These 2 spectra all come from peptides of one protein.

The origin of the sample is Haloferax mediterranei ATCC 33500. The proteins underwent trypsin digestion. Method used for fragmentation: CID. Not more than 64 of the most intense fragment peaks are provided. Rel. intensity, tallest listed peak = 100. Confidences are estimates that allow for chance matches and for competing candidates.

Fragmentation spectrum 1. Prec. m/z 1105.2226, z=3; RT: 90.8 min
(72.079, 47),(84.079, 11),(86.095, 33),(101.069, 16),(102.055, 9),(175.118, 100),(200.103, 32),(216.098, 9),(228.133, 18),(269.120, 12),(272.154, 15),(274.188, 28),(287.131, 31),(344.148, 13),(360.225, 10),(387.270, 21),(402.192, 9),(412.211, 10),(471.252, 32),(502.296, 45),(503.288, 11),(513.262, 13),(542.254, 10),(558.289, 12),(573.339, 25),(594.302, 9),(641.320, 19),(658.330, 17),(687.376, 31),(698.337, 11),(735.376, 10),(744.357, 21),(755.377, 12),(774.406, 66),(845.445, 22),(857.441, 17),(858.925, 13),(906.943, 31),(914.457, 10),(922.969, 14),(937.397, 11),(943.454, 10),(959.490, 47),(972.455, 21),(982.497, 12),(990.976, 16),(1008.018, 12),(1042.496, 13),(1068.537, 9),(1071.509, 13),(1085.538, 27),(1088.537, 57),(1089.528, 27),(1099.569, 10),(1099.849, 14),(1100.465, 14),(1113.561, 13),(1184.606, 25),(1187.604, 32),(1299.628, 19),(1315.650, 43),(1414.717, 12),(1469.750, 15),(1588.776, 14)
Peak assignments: y1+ +R = 175.118, y2+ +V = 274.188, y3+ +L = 387.270, y4+ +D = 502.296, y5+ +A = 573.339, y6+ +N = 687.376, y7+ +S = 774.406, y8+ +A = 845.445, y9+ +N = 959.490, y10+ +E = 1088.537, y11+ +V = 1187.604, y11++ = 594.302, y12+ +Q = 1315.650, y12++ = 658.330, y13+ +V = 1414.717, y15+ +SS = 1588.776, y16++ +Q = 858.925, y18++ +GA = 922.969, y20++ +GL = 1008.018, b2+ +AQ = 200.103, b3+ +S = 287.131, b5+ +LA = 471.252, b6+ +S = 558.289, b8+ +GE = 744.357, b9+ +L = 857.441, b10+ +D = 972.455, b11+ +I = 1085.538, b12+ +V = 1184.606, b13+ +D = 1299.628, b15+ +GL = 1469.750, y10-NH3+ = 1071.509, y18-NH3++ = 914.457, b3-H2O+ = 269.120, b11-NH3+ = 1068.537, QS internal = 216.098, VQ internal = 228.133, imm(V) = 72.079, imm(L/I) = 86.095, imm(E) = 102.055
Leading candidate: AQSLASGELDIVDGLGAQSSVQVENASNADLVR (almost certain, 99%)

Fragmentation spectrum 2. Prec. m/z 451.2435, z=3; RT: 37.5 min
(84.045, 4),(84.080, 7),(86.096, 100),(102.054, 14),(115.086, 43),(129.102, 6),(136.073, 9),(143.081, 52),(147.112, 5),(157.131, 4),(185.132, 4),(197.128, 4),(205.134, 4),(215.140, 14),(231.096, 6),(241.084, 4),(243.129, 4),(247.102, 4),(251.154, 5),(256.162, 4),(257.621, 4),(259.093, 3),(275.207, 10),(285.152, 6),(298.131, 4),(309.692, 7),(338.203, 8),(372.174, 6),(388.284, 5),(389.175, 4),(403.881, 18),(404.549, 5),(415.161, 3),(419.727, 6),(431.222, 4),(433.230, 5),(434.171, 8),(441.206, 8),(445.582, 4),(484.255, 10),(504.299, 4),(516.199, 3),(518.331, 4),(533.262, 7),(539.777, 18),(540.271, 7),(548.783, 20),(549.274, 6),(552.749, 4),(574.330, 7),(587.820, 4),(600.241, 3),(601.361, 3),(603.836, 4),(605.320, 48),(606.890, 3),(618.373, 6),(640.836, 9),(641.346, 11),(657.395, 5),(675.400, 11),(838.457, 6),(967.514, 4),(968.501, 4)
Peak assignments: y1+ +K = 147.112, y2+ +K = 275.207, y3+ +L = 388.284, y5+ +TE = 618.373, y5++ = 309.692, y6+ +G = 675.400, y6++ = 338.203, y7+ +Y = 838.457, y7++ = 419.727, y8+ +E = 967.514, y8++ = 484.255, y9++ +E = 548.783, y10++ +I = 605.320, y10+++ = 403.881, y11++ +A = 640.836, b2+ +AA = 143.081, b3+ +I = 256.162, y1-H2O+ = 129.102, y5-NH3+ = 601.361, y6-H2O+ = 657.395, y9-H2O++ = 539.777, y9-NH3++ = 540.271, a2+ = 115.086, TE internal = 231.096, EE internal = 259.093, IEE internal = 372.174, imm(E-H2O) = 84.045, imm(K-NH3) = 84.080, imm(L/I) = 86.096, imm(E) = 102.054, imm(Y) = 136.073
Leading candidate: AAIEEYGTELKK (almost certain, 99%)

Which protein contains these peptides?
ABC transporter substrate-binding protein (oppA, I3R270).

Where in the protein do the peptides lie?
AAIEEYGTELKK (212-223), AQSLASGELDIVDGLGAQSSVQVENASNADLVR (273-305).

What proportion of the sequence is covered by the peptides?
The coverage comes to 45 of 572 residues, or 8%.